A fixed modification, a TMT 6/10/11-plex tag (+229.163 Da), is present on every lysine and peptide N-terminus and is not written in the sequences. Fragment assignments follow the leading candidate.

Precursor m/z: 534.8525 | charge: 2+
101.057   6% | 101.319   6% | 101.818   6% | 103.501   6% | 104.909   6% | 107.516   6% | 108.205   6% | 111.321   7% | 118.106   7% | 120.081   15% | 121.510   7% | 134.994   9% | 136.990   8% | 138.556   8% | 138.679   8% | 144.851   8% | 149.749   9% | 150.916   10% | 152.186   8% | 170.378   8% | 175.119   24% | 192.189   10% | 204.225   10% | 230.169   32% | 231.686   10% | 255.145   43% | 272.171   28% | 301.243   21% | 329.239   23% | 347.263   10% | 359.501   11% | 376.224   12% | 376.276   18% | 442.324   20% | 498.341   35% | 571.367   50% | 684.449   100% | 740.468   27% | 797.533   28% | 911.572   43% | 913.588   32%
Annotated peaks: 175.12 is y1 +R, 272.17 is y2 +P, 498.34 is y4 +LI, 740.47 is y6 +LE, 329.24 is b1 +V, 442.32 is b2 +L, 571.37 is b3 +E, 684.45 is b4 +L, 797.53 is b5 +I, 255.15 is y2-NH3, 301.24 is a1, 230.17 is whole tag
Suggested sequence: VLELIPR (0.99)
Mods: only the fixed ones; Molecular formula: C47[13C]4H90N11[15N]O12; Theoretical neutral mass: 1067.6906 Da; Precursor mass error: -0.1 ppm; Matched intensity: 58%; Bond coverage: 6 of 6; Measured neutral mass: 1067.690 Da; Stretches of unproven order: none

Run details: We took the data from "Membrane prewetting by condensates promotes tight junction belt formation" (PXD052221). Species of origin: Canis lupus familiaris. The sample: strain: MDCK-II. Proteins were digested with trypsin. Instrument of acquisition: Orbitrap Fusion Lumos.